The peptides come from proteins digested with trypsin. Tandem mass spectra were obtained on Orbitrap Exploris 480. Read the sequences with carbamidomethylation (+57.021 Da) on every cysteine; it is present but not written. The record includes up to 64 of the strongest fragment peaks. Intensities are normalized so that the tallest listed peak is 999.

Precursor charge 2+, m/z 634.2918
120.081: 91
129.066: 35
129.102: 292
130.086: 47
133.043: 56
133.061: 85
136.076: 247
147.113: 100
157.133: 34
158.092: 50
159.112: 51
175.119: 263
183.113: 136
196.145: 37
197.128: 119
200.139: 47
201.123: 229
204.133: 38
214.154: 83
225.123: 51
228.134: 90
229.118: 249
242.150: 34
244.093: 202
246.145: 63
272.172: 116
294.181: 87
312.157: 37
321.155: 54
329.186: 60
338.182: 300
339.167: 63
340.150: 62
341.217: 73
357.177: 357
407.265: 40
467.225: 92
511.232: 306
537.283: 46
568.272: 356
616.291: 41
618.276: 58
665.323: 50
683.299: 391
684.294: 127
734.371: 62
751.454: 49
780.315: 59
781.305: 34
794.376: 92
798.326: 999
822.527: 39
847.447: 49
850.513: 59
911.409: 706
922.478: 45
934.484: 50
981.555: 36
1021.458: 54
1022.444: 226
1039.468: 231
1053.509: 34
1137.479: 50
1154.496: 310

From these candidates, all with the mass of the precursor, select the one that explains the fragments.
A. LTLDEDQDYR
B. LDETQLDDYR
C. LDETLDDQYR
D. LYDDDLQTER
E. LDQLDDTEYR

Best fit: E

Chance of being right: 0.99
Fragment matches:
136.076 → Y immonium
158.092 → y1-NH3
175.119 → y1
201.123 → a2
214.154 → int(QL-CO)
229.118 → b2
242.150 → int(QL)
244.093 → int(DQ)
321.155 → y2-NH3
338.182 → y2
339.167 → b3-H2O
340.150 → b3-NH3
357.177 → b3
467.225 → y3
511.232 → y8-H2O^2
568.272 → y4
683.299 → y5
780.315 → y6-H2O
781.305 → y6-NH3
798.326 → y6
911.409 → y7
1021.458 → y8-H2O
1022.444 → y8-NH3
1039.468 → y8
1137.479 → y9-NH3
1154.496 → y9